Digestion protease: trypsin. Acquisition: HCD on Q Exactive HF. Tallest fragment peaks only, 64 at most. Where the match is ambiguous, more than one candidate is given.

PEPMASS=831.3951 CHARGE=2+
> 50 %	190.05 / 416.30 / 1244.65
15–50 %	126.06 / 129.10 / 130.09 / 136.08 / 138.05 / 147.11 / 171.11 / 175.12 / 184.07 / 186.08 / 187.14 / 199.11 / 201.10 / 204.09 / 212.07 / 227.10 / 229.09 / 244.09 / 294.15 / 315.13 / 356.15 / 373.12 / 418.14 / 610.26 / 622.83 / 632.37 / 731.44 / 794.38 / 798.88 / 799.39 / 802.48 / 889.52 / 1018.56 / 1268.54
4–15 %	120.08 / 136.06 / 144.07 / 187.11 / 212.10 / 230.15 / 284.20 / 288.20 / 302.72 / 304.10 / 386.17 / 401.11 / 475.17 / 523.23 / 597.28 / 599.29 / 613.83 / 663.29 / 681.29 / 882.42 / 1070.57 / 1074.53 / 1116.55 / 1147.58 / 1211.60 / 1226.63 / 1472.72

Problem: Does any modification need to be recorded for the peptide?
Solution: Yes, this peptide carries acetylation on the N-terminus and oxidation on M1.

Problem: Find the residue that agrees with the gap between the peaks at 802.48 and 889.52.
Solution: The match is serine (S): gap 87.04, residue mass 87.03.

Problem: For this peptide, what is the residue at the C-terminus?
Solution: The residue is lysine (K).

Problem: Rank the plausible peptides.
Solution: (+42.01)-M(+15.99)NNPEESAVTDLRK
Estimated confidence: 99%

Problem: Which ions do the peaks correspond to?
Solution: 190.05 b1, 1244.65 y11, 416.30 y3, 622.83 y11^2, 129.10 y1-18, 147.11 y1, 889.52 y8, 799.39 precursor-64^2, 201.10 NN-28 internal, 1018.56 y9, 356.15 PEE internal, 229.09 NN internal, 632.37 y5, 418.14 b3, 130.09 y1-17, 199.11 PE-28 internal, 227.10 PE internal, 802.48 y7, 731.44 y6, 171.11 AV internal, 1147.58 y10, 304.10 b2, 212.10 NP internal, 1226.63 y11-18, 1472.72 y13, 613.83 y11-18^2, 401.11 b3-17

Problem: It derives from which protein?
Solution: THO complex subunit 2 (CELE_T21B10.3, Q22624, Caenorhabditis elegans), residues 1 to 14.